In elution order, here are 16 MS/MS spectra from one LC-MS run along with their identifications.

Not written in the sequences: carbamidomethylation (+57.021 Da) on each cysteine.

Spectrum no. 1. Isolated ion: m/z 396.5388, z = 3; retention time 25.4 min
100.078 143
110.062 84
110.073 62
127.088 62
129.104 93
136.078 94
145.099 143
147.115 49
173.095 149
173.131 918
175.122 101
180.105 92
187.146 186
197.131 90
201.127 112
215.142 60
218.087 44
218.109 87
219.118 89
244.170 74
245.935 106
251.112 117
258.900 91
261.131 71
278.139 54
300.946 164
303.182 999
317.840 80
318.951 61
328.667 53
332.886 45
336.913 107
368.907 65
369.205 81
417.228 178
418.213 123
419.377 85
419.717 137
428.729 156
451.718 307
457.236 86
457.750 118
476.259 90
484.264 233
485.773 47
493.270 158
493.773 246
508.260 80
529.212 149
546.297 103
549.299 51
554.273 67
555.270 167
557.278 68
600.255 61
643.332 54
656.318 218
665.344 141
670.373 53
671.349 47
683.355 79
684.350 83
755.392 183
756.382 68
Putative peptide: ATIM[+15.9949]VTHDQR (confidence 99%)
Mass error: +15.2 ppm
Neutral mass: 1186.595 Da
Annotated peaks:
m/z 175.122: y1
m/z 303.182: y2
m/z 418.213: y3
m/z 555.270: y4
m/z 278.139: y4^2
m/z 656.318: y5
m/z 328.667: y5^2
m/z 755.392: y6
m/z 451.718: y7^2
m/z 508.260: y8^2
m/z 173.095: b2
m/z 419.717: y7-64^2
m/z 476.259: y8-64^2
m/z 145.099: a2
m/z 110.073: Imm-H

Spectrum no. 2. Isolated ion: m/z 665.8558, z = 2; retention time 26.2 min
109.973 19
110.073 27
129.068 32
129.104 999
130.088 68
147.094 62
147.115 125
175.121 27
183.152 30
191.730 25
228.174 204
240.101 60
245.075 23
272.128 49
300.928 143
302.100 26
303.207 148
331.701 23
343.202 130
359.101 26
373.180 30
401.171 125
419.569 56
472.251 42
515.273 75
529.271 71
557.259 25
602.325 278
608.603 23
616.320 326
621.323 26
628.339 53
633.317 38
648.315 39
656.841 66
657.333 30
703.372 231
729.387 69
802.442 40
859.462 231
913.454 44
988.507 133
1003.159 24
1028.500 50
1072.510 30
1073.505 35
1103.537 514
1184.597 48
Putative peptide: VKDEGVTPSDGVK (confidence 99%)
Mass error: +14.6 ppm
Neutral mass: 1329.697 Da
Annotated peaks:
m/z 147.115: y1
m/z 303.207: y3
m/z 602.325: y6
m/z 703.372: y7
m/z 802.442: y8
m/z 859.462: y9
m/z 988.507: y10
m/z 1103.537: y11
m/z 616.320: y12^2
m/z 228.174: b2
m/z 343.202: b3
m/z 472.251: b4
m/z 529.271: b5
m/z 628.339: b6
m/z 729.387: b7
m/z 1028.500: b10
m/z 1184.597: b12
m/z 129.104: y1-18
m/z 130.088: y1-17
m/z 272.128: int DGV
m/z 302.100: int DEG
m/z 373.180: int KDE
m/z 401.171: int DEGV

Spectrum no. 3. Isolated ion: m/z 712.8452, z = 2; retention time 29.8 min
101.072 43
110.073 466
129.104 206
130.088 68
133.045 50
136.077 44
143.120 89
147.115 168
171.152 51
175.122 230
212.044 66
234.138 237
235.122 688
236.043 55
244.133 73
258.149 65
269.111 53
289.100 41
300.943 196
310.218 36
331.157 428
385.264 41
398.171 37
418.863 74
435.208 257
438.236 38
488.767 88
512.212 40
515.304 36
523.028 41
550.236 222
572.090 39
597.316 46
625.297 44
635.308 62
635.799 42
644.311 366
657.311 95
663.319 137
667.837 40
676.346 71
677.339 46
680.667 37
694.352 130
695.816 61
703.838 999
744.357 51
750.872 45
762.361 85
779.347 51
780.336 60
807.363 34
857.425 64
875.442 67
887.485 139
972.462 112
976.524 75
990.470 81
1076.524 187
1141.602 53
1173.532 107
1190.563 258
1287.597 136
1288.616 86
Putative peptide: HPNGENIIDCQK (confidence 99%)
Mass error: +17.1 ppm
Neutral mass: 1423.676 Da
Annotated peaks:
m/z 147.115: y1
m/z 435.208: y3
m/z 550.236: y4
m/z 663.319: y5
m/z 1076.524: y9
m/z 1190.563: y10
m/z 1287.597: y11
m/z 644.311: y11^2
m/z 235.122: b2
m/z 762.361: b7
m/z 875.442: b8
m/z 990.470: b9
m/z 129.104: y1-18
m/z 130.088: y1-17
m/z 258.149: y2-17
m/z 1173.532: y10-17
m/z 635.308: y11-18^2
m/z 635.799: y11-17^2
m/z 331.157: b3-18
m/z 744.357: b7-18
m/z 857.425: b8-18
m/z 972.462: b9-18
m/z 703.838: prec-18^2
m/z 289.100: int CQ
m/z 398.171: int PNGE
m/z 625.297: int PNGENI
m/z 101.072: Imm-Q
m/z 110.073: Imm-H
m/z 133.045: Imm-C(cam)

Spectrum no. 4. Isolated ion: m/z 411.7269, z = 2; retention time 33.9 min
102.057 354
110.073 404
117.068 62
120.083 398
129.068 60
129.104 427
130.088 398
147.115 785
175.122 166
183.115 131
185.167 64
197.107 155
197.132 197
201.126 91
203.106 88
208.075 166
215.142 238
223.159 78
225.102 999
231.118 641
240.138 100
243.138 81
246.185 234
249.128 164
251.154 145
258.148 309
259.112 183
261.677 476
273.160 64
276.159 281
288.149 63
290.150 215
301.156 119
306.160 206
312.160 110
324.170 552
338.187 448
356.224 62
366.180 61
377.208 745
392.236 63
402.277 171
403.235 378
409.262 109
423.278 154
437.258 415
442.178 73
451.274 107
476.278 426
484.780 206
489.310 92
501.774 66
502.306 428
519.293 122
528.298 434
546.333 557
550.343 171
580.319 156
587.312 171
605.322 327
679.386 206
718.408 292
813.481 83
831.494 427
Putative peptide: EFGSGVVK (confidence 99%)
Mass error: +13.3 ppm
Neutral mass: 821.439 Da
Annotated peaks:
m/z 147.115: y1
m/z 246.185: y2
m/z 402.277: y4
m/z 489.310: y5
m/z 546.333: y6
m/z 129.104: y1-18
m/z 130.088: y1-17
m/z 259.112: b2-18
m/z 102.057: a1
m/z 249.128: a2
m/z 301.156: int GSGV
m/z 120.083: Imm-F

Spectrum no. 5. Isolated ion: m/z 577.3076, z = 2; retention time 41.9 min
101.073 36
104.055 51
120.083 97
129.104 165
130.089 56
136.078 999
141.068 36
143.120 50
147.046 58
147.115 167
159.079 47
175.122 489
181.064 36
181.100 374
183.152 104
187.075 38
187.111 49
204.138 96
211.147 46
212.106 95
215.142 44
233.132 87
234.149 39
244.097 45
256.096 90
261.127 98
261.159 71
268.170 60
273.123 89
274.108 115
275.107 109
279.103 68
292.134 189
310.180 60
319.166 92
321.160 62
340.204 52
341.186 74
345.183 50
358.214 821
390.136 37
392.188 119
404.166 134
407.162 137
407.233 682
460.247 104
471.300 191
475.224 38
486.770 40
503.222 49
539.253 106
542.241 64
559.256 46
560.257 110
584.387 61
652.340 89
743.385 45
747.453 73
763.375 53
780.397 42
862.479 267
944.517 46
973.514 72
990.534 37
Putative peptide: YQDYILPNK (confidence 99%)
Mass error: +16.6 ppm
Neutral mass: 1152.601 Da
Annotated peaks:
m/z 147.115: y1
m/z 261.159: y2
m/z 358.214: y3
m/z 471.300: y4
m/z 584.387: y5
m/z 747.453: y6
m/z 862.479: y7
m/z 990.534: y8
m/z 292.134: b2
m/z 407.162: b3
m/z 129.104: y1-18
m/z 130.089: y1-17
m/z 340.204: y3-18
m/z 341.186: y3-17
m/z 973.514: y8-17
m/z 486.770: y8-18^2
m/z 275.107: b2-17
m/z 390.136: b3-17
m/z 183.152: int LP-28
m/z 211.147: int LP
m/z 212.106: int PN
m/z 244.097: int QD
m/z 279.103: int DY
m/z 392.188: int DYI
m/z 101.073: Imm-Q
m/z 136.078: Imm-Y

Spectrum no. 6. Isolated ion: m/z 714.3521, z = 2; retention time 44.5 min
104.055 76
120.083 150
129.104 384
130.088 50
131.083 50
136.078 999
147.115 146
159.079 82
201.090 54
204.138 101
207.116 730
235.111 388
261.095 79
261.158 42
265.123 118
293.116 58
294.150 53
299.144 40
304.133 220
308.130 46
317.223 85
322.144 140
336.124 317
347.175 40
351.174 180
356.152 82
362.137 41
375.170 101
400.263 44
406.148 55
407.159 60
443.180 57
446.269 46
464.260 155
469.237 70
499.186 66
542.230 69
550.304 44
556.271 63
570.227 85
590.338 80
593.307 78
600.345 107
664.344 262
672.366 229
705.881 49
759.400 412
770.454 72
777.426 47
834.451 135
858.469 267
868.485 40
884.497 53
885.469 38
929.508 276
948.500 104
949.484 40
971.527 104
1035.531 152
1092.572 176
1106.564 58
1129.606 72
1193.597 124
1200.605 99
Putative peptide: SFSASNGIAELGM[+15.9949]K (confidence 90%)
Mass error: +9.4 ppm
Neutral mass: 1426.690 Da
Annotated peaks:
m/z 147.115: y1
m/z 294.150: y2
m/z 351.174: y3
m/z 464.260: y4
m/z 593.307: y5
m/z 664.344: y6
m/z 777.426: y7
m/z 834.451: y8
m/z 948.500: y9
m/z 1035.531: y10
m/z 1106.564: y11
m/z 1193.597: y12
m/z 235.111: b2
m/z 322.144: b3
m/z 129.104: y1-18
m/z 130.088: y1-17
m/z 400.263: y4-64
m/z 600.345: y6-64
m/z 770.454: y8-64
m/z 884.497: y9-64
m/z 971.527: y10-64
m/z 1129.606: y12-64
m/z 304.133: b3-18
m/z 375.170: b4-18
m/z 207.116: a2
m/z 131.083: int SA-28
m/z 159.079: int SA
m/z 201.090: int AE
m/z 104.055: Imm-M
m/z 120.083: Imm-F

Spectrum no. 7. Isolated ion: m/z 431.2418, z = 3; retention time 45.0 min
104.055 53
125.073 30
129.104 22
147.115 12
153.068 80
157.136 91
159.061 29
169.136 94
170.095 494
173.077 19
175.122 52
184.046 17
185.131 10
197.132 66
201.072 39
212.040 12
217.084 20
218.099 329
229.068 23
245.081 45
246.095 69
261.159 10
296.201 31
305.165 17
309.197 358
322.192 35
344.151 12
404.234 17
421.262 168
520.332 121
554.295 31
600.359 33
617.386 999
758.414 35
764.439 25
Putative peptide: AIDEVFKDINK (confidence 90%)
Mass error: +16.7 ppm
Neutral mass: 1290.704 Da
Annotated peaks:
m/z 147.115: y1
m/z 261.159: y2
m/z 764.439: y6
m/z 554.295: y9^2
m/z 185.131: b2
m/z 129.104: y1-18
m/z 157.136: a2

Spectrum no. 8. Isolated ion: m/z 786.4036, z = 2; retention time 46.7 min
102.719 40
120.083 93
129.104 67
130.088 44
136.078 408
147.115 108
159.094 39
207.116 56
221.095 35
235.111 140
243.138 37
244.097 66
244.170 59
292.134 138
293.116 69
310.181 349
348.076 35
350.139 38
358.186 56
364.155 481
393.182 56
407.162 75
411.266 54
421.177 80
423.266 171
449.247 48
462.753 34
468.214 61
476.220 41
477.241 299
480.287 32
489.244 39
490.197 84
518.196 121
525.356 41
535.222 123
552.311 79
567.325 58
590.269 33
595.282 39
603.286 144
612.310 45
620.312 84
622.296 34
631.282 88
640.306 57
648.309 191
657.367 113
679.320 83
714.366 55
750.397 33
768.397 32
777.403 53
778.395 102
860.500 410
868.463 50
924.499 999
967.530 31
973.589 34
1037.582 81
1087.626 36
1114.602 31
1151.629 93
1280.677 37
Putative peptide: AGYENIPIM[+15.9949]SYAVK (confidence 90%)
Mass error: +14.3 ppm
Neutral mass: 1570.793 Da
Annotated peaks:
m/z 147.115: y1
m/z 480.287: y4
m/z 567.325: y5
m/z 714.366: y6
m/z 924.499: y8
m/z 462.753: y8^2
m/z 1037.582: y9
m/z 1151.629: y10
m/z 1280.677: y11
m/z 292.134: b3
m/z 421.177: b4
m/z 535.222: b5
m/z 648.309: b6
m/z 129.104: y1-18
m/z 130.088: y1-17
m/z 860.500: y8-64
m/z 973.589: y9-64
m/z 1087.626: y10-64
m/z 518.196: b5-17
m/z 631.282: b6-17
m/z 393.182: a4
m/z 620.312: a6
m/z 777.403: prec-18^2
m/z 350.139: int GYE
m/z 358.186: int PIM[+15.9949]
m/z 407.162: int YEN
m/z 679.320: int PIM[+15.9949]SYA
m/z 136.078: Imm-Y

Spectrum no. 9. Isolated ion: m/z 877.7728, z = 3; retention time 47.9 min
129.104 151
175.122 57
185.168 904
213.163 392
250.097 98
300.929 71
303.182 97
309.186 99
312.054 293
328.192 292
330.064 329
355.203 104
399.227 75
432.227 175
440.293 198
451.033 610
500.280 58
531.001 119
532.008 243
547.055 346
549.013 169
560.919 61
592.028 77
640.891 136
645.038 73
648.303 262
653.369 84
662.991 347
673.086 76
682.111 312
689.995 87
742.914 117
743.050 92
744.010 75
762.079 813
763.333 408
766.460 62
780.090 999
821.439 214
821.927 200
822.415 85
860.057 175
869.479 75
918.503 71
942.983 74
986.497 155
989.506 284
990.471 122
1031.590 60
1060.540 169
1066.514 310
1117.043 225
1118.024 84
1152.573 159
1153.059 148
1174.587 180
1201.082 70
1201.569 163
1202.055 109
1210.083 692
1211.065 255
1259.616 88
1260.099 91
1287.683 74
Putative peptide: IVDATCSNEPEKLNAILDTDEGAR (confidence 99%)
Mass error: +17.9 ppm
Neutral mass: 2630.297 Da
Annotated peaks:
m/z 175.122: y1
m/z 303.182: y3
m/z 432.227: y4
m/z 648.303: y6
m/z 763.333: y7
m/z 989.506: y9
m/z 1060.540: y10
m/z 1174.587: y11
m/z 1287.683: y12
m/z 821.439: y15^2
m/z 942.983: y17^2
m/z 986.497: y18^2
m/z 1066.514: y19^2
m/z 1117.043: y20^2
m/z 1210.083: y22^2
m/z 1259.616: y23^2
m/z 213.163: b2
m/z 328.192: b3
m/z 399.227: b4
m/z 500.280: b5
m/z 1201.569: y22-17^2
m/z 185.168: a2
m/z 355.203: int PEK
m/z 653.369: int PEKLNA

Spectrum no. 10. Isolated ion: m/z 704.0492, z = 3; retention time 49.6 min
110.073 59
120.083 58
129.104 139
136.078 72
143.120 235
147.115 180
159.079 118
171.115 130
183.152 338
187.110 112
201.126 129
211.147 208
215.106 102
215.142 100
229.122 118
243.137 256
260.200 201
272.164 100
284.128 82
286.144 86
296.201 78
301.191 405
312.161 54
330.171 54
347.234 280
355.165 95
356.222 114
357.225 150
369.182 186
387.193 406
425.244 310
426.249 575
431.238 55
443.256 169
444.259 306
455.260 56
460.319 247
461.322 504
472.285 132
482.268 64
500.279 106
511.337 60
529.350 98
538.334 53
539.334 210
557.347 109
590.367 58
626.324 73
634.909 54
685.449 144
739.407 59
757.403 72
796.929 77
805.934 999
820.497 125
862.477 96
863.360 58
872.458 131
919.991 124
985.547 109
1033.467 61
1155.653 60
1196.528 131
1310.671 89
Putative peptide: TGIDLPGEATGIIGQEKEPGK (confidence 99%)
Mass error: +14.4 ppm
Neutral mass: 2109.126 Da
Annotated peaks:
m/z 147.115: y1
m/z 301.191: y3
m/z 872.458: y8
m/z 985.547: y9
m/z 1155.653: y11
m/z 757.403: y15^2
m/z 805.934: y16^2
m/z 862.477: y17^2
m/z 919.991: y18^2
m/z 159.079: b2
m/z 272.164: b3
m/z 387.193: b4
m/z 500.279: b5
m/z 129.104: y1-18
m/z 187.110: y2-17
m/z 796.929: y16-18^2
m/z 369.182: b4-18
m/z 482.268: b5-18
m/z 472.285: a5
m/z 284.128: int PGE
m/z 286.144: int GID
m/z 355.165: int PGEA

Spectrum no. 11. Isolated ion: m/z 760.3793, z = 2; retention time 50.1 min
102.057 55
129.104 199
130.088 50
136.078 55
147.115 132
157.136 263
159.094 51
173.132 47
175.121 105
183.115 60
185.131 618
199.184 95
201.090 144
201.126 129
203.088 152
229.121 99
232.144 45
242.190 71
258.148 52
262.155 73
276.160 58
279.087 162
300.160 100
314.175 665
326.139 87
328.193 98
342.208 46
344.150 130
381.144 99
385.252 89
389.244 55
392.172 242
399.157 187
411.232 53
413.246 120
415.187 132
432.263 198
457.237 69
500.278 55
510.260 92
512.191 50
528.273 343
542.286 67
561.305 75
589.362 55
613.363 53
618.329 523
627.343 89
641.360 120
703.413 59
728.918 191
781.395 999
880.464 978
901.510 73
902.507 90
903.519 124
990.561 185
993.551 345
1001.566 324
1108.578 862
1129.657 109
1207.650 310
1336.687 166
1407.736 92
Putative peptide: [-17.0265]-QGETMSSLADELKK (confidence 90%)
Mass error: +13.5 ppm
Neutral mass: 1518.744 Da
Annotated peaks:
m/z 147.115: y1
m/z 703.413: y6
m/z 990.561: y9
m/z 561.305: y10^2
m/z 399.157: b4
m/z 129.104: y1-18
m/z 130.088: y1-17
m/z 381.144: b4-18
m/z 512.191: b5-18
m/z 102.057: Imm-E
Probably mixed in: IAEVDIVYGEGISR, charge 2, m/z 760.91; its peaks: y1 175.121, b2 185.131, y2 262.155, b3 314.175, b4 413.246, y4 432.263, b5 528.273, y6 618.329, b6 641.360, y7 781.395, y8 880.464, y9 993.551, y10 1108.578, y11 1207.650, y12 1336.687, y13 1407.736

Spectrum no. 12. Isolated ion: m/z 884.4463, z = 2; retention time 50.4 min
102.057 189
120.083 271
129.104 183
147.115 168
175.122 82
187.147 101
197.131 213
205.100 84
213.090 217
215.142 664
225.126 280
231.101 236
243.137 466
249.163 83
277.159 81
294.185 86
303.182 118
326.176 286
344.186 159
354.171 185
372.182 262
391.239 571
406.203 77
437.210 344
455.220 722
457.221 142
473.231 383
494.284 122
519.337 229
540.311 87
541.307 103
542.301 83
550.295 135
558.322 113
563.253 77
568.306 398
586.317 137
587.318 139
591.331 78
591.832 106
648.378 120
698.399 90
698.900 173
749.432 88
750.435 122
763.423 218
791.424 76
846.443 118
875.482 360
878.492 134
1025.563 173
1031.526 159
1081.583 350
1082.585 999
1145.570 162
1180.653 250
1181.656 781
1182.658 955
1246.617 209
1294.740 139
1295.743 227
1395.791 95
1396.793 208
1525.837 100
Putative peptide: FGFGLTNGQTEEAIQR (confidence 90%)
Mass error: +10.9 ppm
Neutral mass: 1766.878 Da
Annotated peaks:
m/z 175.122: y1
m/z 303.182: y2
m/z 846.443: y7
m/z 1031.526: y9
m/z 1145.570: y10
m/z 1246.617: y11
m/z 205.100: b2
m/z 102.057: Imm-E
m/z 120.083: Imm-F
Probably mixed in: ELETIVGFQTEKPFK, charge 2, m/z 883.49; its peaks: y1 147.115, b2 243.137, y2 294.185, b3 372.182, y3 391.239, b4 473.231, y4 519.337, b5 586.317, y5 648.378, y6 749.432, y9 1081.583, y10 1180.653

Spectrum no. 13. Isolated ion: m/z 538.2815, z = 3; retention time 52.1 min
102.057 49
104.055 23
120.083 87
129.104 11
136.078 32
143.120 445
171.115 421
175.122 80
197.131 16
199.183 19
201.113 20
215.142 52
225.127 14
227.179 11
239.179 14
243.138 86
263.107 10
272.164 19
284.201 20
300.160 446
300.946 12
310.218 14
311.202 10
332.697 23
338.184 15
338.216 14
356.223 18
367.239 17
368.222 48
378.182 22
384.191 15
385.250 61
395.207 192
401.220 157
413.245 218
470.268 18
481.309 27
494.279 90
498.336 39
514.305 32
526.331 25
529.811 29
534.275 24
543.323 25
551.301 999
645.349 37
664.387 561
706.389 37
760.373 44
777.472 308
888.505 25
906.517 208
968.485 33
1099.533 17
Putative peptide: KVVTDYFDMIPER (confidence 90%)
Mass error: +16.1 ppm
Neutral mass: 1611.823 Da
Annotated peaks:
m/z 175.122: y1
m/z 401.220: y3
m/z 201.113: y3^2
m/z 514.305: y4
m/z 645.349: y5
m/z 760.373: y6
m/z 543.323: b5
m/z 272.164: b5^2
m/z 706.389: b6
m/z 968.485: b8
m/z 1099.533: b9
m/z 384.191: y3-17
m/z 310.218: b3-17
m/z 102.057: Imm-E
m/z 104.055: Imm-M
m/z 120.083: Imm-F
m/z 136.078: Imm-Y
Probably mixed in: GLELIGVGYR, charge 2, m/z 538.82; its peaks: b2 171.115, b3 300.160, y2 338.184, y3 395.207, b4 413.245, y4 494.279, b5 526.331, y5 551.301, y6 664.387, y7 777.472, y8 906.517

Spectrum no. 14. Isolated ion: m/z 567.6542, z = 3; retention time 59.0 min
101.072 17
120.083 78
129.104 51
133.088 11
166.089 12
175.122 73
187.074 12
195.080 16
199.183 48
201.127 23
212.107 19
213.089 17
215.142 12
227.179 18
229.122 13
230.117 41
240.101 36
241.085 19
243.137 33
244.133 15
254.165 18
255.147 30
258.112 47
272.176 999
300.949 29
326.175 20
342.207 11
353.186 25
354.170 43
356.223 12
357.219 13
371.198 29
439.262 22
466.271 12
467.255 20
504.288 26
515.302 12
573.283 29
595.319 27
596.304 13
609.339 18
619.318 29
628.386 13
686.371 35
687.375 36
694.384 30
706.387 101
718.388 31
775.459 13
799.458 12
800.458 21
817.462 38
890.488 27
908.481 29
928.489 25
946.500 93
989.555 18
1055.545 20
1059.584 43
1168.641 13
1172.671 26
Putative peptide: QELIEVVDFLKDPR (confidence 99%)
Mass error: +15.4 ppm
Neutral mass: 1699.941 Da
Annotated peaks:
m/z 175.122: y1
m/z 272.176: y2
m/z 515.302: y4
m/z 628.386: y5
m/z 775.459: y6
m/z 890.488: y7
m/z 989.555: y8
m/z 609.339: y10^2
m/z 258.112: b2
m/z 371.198: b3
m/z 254.165: y2-18
m/z 255.147: y2-17
m/z 240.101: b2-18
m/z 241.085: b2-17
m/z 353.186: b3-18
m/z 354.170: b3-17
m/z 466.271: b4-18
m/z 467.255: b4-17
m/z 595.319: b5-18
m/z 596.304: b5-17
m/z 694.384: b6-18
m/z 908.481: b8-18
m/z 1168.641: b10-18
m/z 706.387: b12-18^2
m/z 101.072: a1
m/z 230.117: a2
m/z 199.183: int LI-28
m/z 201.127: int EV-28
m/z 213.089: int DP
m/z 215.142: int EL-28
m/z 227.179: int LI
m/z 229.122: int EV
m/z 243.137: int EL
m/z 244.133: int KD
m/z 342.207: int IEV
m/z 356.223: int ELI
m/z 357.219: int LKD
m/z 504.288: int DFLK
m/z 120.083: Imm-F

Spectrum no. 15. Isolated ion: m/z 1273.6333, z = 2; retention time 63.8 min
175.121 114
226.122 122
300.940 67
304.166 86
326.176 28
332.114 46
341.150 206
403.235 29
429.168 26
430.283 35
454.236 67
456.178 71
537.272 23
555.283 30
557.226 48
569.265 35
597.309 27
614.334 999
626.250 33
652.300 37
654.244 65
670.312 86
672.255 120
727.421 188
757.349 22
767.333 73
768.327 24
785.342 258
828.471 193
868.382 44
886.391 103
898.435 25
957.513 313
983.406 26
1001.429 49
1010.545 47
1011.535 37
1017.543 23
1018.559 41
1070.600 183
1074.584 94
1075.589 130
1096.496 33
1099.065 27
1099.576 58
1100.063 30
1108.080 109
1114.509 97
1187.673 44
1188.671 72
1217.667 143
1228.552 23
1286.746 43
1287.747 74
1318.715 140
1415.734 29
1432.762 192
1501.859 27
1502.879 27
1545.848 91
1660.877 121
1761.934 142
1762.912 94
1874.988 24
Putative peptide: TDDPQDLTDLNTFIETLPNVER (confidence 99%)
Mass error: +13.2 ppm
Neutral mass: 2545.252 Da
Annotated peaks:
m/z 175.121: y1
m/z 304.166: y2
m/z 403.235: y3
m/z 614.334: y5
m/z 727.421: y6
m/z 828.471: y7
m/z 957.513: y8
m/z 1070.600: y9
m/z 1217.667: y10
m/z 1318.715: y11
m/z 1432.762: y12
m/z 1545.848: y13
m/z 1660.877: y14
m/z 1761.934: y15
m/z 1108.080: y19^2
m/z 332.114: b3
m/z 429.168: b4
m/z 557.226: b5
m/z 672.255: b6
m/z 785.342: b7
m/z 886.391: b8
m/z 1001.429: b9
m/z 1114.509: b10
m/z 1228.552: b11
m/z 597.309: y5-17
m/z 1415.734: y12-17
m/z 1099.065: y19-18^2
m/z 1099.576: y19-17^2
m/z 654.244: b6-18
m/z 767.333: b7-18
m/z 868.382: b8-18
m/z 983.406: b9-18
m/z 1096.496: b10-18
m/z 757.349: a7
m/z 226.122: int PQ
m/z 341.150: int DPQ
m/z 454.236: int PQDL
m/z 456.178: int DDPQ
m/z 555.283: int PQDLT
m/z 670.312: int PQDLTD

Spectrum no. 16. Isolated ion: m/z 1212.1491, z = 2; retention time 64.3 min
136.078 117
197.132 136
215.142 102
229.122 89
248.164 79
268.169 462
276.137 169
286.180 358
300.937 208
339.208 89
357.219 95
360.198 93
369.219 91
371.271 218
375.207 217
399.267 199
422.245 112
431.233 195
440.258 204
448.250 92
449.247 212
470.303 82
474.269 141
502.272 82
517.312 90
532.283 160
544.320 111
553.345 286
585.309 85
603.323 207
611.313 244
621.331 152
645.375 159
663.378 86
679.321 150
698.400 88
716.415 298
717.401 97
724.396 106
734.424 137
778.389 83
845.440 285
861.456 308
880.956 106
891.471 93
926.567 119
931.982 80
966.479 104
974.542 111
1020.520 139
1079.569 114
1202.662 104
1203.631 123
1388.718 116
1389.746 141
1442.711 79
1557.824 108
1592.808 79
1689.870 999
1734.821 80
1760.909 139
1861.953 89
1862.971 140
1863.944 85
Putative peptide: LTALYTAPGFADEVIHIYEATK (confidence 99%)
Mass error: +17.2 ppm
Neutral mass: 2422.284 Da
Annotated peaks:
m/z 248.164: y2
m/z 448.250: y4
m/z 611.313: y5
m/z 724.396: y6
m/z 861.456: y7
m/z 974.542: y8
m/z 1202.662: y10
m/z 1388.718: y12
m/z 1592.808: y14
m/z 1689.870: y15
m/z 845.440: y15^2
m/z 1760.909: y16
m/z 880.956: y16^2
m/z 1861.953: y17
m/z 215.142: b2
m/z 286.180: b3
m/z 399.267: b4
m/z 663.378: b6
m/z 734.424: b7
m/z 197.132: b2-18
m/z 268.169: b3-18
m/z 544.320: b5-18
m/z 645.375: b6-18
m/z 716.415: b7-18
m/z 1079.569: b20-18^2
m/z 371.271: a4
m/z 1203.631: prec-17^2
m/z 229.122: int EV
m/z 276.137: int GFA
m/z 449.247: int TALY
m/z 136.078: Imm-Y
m/z 1862.971: y17 13C

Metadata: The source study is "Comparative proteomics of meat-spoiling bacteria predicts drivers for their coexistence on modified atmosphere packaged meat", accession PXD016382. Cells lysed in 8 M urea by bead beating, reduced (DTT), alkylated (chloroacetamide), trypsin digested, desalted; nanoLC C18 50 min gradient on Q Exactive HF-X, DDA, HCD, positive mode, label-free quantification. Sample details: material: bacterial cells; medium: meat simulation medium; time: exponential growth phase. The proteins had been digested by trypsin. The spectra come from Q Exactive HF-X, and fragmentation was by HCD.